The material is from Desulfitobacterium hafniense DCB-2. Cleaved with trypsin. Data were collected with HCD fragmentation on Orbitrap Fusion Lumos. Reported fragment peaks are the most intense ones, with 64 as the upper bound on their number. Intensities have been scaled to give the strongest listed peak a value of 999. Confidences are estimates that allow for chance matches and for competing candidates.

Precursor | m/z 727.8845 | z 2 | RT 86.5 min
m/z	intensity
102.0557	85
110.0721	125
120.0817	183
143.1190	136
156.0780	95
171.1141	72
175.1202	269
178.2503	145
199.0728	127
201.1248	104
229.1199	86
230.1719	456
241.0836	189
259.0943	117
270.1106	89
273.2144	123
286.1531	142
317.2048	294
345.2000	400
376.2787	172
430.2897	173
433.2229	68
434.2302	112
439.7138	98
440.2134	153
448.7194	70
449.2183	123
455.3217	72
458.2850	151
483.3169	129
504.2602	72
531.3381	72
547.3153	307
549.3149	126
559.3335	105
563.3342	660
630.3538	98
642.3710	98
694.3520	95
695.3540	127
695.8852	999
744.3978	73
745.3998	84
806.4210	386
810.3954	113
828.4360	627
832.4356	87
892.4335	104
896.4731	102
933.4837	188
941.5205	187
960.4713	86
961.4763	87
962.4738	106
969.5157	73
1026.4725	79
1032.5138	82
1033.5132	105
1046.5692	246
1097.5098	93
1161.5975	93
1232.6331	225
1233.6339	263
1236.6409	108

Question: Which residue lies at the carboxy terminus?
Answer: Arginine, i.e. R.

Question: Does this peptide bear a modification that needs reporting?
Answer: Yes. Present: a TMT 6/10/11-plex tag on the N-terminus and oxidation on M4.

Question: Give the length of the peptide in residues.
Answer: Its length is 10 residues.

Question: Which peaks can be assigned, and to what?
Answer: 175.1202 (y1 +R); 563.3342 (y4 +LFQ); 448.7194 (y7(2+) +M(ox)AD); 345.2000 (b1 +(tmt)-D); 458.2850 (b2 +I); 559.3335 (b3 +T); 892.4335 (b6 +M(ox)AD); 286.1531 (y2-17); 433.2229 (y3-17); 832.4356 (y7-64); 439.7138 (y7-18(2+)); 933.4837 (y8-64); 1046.5692 (y9-64); 642.3710 (b4-64); 828.4360 (b6-64); 941.5205 (b7-64); 317.2048 (a1); 430.2897 (a2); 531.3381 (a3); 695.8852 (prec-64(2+)); 120.0817 (imm(F)); 230.1719 (cleaved tag)

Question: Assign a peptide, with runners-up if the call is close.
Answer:
1. (tmt)-DITM(ox)ADLFQR | 99%

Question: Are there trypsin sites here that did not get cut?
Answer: None present.